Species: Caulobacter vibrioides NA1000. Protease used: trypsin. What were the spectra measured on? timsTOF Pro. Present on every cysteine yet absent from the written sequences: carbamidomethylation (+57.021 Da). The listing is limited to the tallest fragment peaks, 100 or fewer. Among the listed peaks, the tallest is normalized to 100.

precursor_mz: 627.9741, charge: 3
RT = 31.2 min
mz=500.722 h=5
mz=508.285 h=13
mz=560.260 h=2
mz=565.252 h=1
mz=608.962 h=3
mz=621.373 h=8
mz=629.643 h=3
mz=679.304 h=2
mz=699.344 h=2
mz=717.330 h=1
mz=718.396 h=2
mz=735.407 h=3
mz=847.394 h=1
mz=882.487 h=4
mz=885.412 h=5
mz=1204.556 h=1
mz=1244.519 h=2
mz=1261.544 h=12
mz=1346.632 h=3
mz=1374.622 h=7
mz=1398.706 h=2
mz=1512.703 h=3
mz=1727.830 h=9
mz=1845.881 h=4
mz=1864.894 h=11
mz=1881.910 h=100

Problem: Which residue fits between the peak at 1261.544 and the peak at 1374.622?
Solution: The spacing comes out at 113.078. That corresponds to leucine or isoleucine (L/I), residue mass 113.084.

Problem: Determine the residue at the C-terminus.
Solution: R = arginine.

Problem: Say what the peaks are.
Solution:
b9++ 500.722
y4 508.285
b10-H2O++ 565.252
y5 621.373
b12-NH3++ 679.304
y11++ 699.344
y6-NH3 718.396
y6 735.407
y7 882.487
b8 885.412
b11-NH3 1244.519
b11 1261.544
a12 1346.632
b12 1374.622
y12 1512.703
y14 1727.830
precursor 1881.910

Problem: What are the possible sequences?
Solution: GPSKDREDDFNLGIYR [confident, 99%]

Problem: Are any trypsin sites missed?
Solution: Total missed: 2 (after K4 and R6).

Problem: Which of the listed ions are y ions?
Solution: y4, y5, y6, y7, y11, y12 and y14.